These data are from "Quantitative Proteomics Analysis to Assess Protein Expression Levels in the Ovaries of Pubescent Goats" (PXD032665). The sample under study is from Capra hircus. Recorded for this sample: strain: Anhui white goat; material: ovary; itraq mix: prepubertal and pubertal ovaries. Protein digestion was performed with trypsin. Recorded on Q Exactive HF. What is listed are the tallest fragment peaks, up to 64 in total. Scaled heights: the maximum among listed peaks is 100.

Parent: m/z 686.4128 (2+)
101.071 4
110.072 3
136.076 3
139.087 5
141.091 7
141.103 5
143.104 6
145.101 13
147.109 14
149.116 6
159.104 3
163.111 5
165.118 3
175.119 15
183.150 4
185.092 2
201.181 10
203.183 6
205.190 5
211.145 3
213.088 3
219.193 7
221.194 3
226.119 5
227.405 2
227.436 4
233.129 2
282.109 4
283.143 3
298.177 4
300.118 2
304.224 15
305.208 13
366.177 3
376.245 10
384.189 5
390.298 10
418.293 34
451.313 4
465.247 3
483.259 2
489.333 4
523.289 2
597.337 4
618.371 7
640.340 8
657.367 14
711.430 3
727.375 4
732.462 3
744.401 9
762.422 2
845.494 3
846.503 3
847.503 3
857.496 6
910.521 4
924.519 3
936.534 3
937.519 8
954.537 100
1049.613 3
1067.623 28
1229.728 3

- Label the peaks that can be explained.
  y1 175.12 | y6 657.37 | y7 744.40 | y9 954.54 | b1 418.29 | y6-NH3 640.34 | y7-NH3 727.38 | y9-H2O 936.53 | y9-NH3 937.52 | a1 390.30 | PL-CO internal 183.15 | SP internal 185.09 | PL internal 211.15 | PQ internal 226.12 | PQG internal 283.14 | PLS internal 298.18 | PQGT internal 384.19 | PQGTV internal 483.26 | PLSPQ internal 523.29 | Imm-Q 101.07

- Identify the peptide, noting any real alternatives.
  [+304.2054]-LPLSPQGTVR, 0.98

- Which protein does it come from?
  CD27 antigen (A0A8C2NE62), residues 323 to 332; it is shared, with other genes numbering 7.